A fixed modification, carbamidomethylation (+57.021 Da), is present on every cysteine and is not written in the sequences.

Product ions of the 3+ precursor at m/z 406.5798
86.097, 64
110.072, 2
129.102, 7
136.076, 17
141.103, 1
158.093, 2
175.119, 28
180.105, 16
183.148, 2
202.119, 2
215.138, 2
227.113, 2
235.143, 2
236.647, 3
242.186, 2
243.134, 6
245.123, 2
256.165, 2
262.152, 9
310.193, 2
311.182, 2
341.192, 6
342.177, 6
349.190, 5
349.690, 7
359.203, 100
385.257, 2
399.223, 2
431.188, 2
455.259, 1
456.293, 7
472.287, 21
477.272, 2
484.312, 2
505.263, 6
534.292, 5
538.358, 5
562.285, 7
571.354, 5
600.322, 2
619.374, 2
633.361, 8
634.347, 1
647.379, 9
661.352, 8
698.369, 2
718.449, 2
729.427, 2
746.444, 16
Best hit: IKLEYVLPSR
How sure: almost certain
Also possible: none
Modifications: none
Molecular formula: C57H96N14O15
Monoisotopic mass: 1216.7180 Da
Intensity explained: 79%
Backbone bonds with an ion: 7 of 9
Measured neutral mass: 1216.718 Da
Assigned peaks:
y1 +R	175.119
y2 +S	262.152
y3 +P	359.203
y3++	180.105
y4 +L	472.287
y4++	236.647
y5 +V	571.354
b2 +IK	242.186
b4 +LE	484.312
b5 +Y	647.379
b6 +V	746.444
y1-NH3	158.093
y2-NH3	245.123
y3-H2O	341.192
y3-NH3	342.177
y4-NH3	455.259
a6	718.449
int. LE-CO	215.138
int. LE	243.134
int. LEYV	505.263
int. KLEY	534.292
immonium L/I	86.097
immonium Y	136.076

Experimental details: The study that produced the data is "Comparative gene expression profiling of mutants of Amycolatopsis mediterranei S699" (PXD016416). Species: Amycolatopsis mediterranei S699. Sample conditions: material: cells. Enzymatic digestion was performed using trypsin. Acquisition instrument: Q Exactive.